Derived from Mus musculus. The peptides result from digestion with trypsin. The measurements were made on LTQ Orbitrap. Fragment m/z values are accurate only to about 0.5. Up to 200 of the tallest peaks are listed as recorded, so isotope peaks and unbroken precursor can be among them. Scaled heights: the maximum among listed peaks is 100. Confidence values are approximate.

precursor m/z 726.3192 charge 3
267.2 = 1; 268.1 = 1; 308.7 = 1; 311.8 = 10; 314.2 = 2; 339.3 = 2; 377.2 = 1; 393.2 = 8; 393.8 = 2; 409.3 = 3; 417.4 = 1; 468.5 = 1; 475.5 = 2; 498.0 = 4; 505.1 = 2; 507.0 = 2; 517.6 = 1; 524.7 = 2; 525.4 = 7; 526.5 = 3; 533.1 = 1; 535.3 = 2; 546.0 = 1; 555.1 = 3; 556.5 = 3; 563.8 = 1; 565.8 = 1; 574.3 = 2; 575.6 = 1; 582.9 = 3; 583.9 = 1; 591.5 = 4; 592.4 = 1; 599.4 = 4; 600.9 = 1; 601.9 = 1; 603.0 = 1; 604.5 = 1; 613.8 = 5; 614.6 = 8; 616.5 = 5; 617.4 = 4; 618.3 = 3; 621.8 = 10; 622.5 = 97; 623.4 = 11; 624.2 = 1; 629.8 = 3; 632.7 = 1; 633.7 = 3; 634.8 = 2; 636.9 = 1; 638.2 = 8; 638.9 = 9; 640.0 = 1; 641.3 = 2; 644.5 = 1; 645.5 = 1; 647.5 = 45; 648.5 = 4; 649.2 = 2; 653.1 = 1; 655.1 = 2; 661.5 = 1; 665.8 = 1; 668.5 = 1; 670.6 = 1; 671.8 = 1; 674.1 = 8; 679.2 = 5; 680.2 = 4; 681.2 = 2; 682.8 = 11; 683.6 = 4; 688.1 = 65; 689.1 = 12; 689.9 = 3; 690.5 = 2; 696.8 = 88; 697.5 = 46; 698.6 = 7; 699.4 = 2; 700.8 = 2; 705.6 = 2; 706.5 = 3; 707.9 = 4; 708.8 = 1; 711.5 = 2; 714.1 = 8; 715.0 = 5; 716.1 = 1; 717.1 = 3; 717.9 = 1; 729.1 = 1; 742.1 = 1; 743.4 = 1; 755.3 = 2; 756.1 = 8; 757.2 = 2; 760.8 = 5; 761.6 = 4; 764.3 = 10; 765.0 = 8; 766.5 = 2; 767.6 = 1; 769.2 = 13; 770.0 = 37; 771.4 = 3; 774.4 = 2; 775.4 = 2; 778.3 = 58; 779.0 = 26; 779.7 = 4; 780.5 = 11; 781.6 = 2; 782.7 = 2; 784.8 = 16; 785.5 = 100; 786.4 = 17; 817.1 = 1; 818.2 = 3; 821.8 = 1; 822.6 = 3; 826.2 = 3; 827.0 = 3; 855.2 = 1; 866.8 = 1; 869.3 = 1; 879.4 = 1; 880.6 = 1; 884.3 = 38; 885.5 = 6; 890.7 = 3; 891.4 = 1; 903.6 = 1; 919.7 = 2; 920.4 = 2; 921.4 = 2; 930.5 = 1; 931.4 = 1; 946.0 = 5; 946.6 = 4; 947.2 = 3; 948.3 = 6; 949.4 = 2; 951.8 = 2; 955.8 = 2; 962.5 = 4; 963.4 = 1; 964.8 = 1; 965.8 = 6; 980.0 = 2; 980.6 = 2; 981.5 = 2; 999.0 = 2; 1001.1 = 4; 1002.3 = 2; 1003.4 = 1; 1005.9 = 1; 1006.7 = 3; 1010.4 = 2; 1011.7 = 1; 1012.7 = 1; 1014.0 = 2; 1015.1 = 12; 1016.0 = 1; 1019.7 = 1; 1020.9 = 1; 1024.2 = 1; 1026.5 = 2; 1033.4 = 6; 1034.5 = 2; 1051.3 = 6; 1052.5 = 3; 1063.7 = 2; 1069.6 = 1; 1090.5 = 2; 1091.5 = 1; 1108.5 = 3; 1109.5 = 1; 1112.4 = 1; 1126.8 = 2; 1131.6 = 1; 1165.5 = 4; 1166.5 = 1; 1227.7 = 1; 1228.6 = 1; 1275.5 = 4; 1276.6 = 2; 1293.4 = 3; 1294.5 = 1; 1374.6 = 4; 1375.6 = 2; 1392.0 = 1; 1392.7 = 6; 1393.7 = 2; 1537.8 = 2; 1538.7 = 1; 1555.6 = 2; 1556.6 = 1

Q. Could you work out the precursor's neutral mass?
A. Neutral mass = 3 × (m/z − 1.00728) = 2175.936 Da.

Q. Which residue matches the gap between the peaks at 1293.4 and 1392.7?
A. The interval measures 99.3 and matches valine (V), residue mass 99.1.

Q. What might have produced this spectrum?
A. ENEC[Carbamidomethyl]HFYAGGQVYPGEASR[Label:13C(6)]
Match confidence: 99%

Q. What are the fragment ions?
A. 311.8: y6^2; 393.2: y7^2; 507.0: y9^2; 525.4: y5; 526.5: y5 isotope; 599.4: y12^2; 622.5: y6; 623.4: y6 isotope; 638.2: b11-H2O^2; 647.5: b11^2; 688.1: b12-H2O^2; 696.8: b12^2; 769.2: b13-H2O^2; 778.3: b13^2; 785.5: y7; 786.4: y7 isotope; 884.3: y8; 885.5: y8 isotope; 1033.4: b8-H2O; 1034.5: b8-H2O isotope; 1051.3: b8; 1052.5: b8 isotope; 1108.5: b9; 1109.5: b9 isotope; 1126.8: y11; 1165.5: b10; 1166.5: b10 isotope; 1293.4: b11; 1294.5: b11 isotope; 1392.7: b12; 1393.7: b12 isotope; 1555.6: b13; 1556.6: b13 isotope

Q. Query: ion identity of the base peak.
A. The m/z 785.5 peak is y7, meaning the last 7 residues (YPGEASR), charge 1+.

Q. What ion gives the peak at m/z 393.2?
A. Ion y7^2 is the peak at m/z 393.2: the last 7 residues (YPGEASR), charge 2+.